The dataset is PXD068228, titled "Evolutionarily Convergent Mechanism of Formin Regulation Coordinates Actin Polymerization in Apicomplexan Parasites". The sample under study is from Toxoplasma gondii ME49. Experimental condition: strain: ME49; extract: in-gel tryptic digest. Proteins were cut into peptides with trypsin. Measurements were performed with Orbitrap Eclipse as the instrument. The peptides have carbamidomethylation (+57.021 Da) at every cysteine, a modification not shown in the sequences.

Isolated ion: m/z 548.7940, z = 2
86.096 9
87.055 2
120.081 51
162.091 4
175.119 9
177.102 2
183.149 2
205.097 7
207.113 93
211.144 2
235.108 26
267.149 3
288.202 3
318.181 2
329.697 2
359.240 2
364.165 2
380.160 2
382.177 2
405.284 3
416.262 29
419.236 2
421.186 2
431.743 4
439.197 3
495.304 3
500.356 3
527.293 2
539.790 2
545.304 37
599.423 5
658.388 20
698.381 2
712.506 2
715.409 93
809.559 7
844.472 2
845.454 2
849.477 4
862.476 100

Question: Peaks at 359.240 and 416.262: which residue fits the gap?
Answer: The difference is 57.022, which corresponds to glycine (G), residue mass 57.021.

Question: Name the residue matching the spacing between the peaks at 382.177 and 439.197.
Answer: For a gap of 57.020, the match is glycine (G), with residue mass 57.021.

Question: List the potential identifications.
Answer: SFFGLEGALR
Estimated confidence: 99%
Other candidates: none in contention

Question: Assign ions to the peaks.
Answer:
175.119: y(1)
288.202: y(2)
359.240: y(3)
416.262: y(4)
545.304: y(5)
658.388: y(6)
329.697: y(6)(2+)
715.409: y(7)
862.476: y(8)
431.743: y(8)(2+)
235.108: b(2)
382.177: b(3)
439.197: b(4)
527.293: y(5)-18
698.381: y(7)-17
844.472: y(8)-18
845.454: y(8)-17
364.165: b(3)-18
421.186: b(4)-18
207.113: a(2)
539.790: p-18(2+)
177.102: int(FG-28)
205.097: int(FG)
318.181: int(FGL)
86.096: immonium L/I
120.081: immonium F